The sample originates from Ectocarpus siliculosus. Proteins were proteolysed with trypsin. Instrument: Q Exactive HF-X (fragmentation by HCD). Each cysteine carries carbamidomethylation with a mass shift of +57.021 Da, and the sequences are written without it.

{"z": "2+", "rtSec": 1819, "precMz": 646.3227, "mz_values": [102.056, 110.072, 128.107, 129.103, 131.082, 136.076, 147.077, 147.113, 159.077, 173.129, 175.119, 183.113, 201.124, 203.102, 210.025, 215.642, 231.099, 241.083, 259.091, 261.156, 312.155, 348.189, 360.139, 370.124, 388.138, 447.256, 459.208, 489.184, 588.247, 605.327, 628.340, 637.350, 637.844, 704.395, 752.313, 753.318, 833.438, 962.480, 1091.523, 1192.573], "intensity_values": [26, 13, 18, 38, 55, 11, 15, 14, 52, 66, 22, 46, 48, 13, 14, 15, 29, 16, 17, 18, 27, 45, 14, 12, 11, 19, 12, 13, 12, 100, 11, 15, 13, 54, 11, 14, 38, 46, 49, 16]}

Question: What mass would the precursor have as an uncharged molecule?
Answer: Computed: 1290.631 Da. Method: (m/z − 1.00728) × 2.

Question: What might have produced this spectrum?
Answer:
- VTEEEVGTVSGGK: 99%

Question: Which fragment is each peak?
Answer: {"y1+": 147.113, "y3+": 261.156, "y4+": 348.189, "y5+": 447.256, "y7+": 605.327, "y8+": 704.395, "y9+": 833.438, "y10+": 962.480, "y11+": 1091.523, "y12+": 1192.573, "b2+": 201.124, "b4+": 459.208, "b5+": 588.247, "y1-H2O+": 129.103, "b2-H2O+": 183.113, "b3-H2O+": 312.155, "a2+": 173.129, "int GT-CO": 131.082, "int GT": 159.077, "int TE-CO": 203.102, "int TE": 231.099, "int EE-H2O": 241.083, "int EE": 259.091, "int TEE": 360.139, "int EEE-H2O": 370.124, "int EEE": 388.138, "int TEEE": 489.184, "immonium E": 102.056}

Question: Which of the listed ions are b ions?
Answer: b2, b4 and b5.

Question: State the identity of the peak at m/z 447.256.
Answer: You are looking at y5+ at m/z 447.256, which corresponds to the last 5 residues (VSGGK), charge 1+.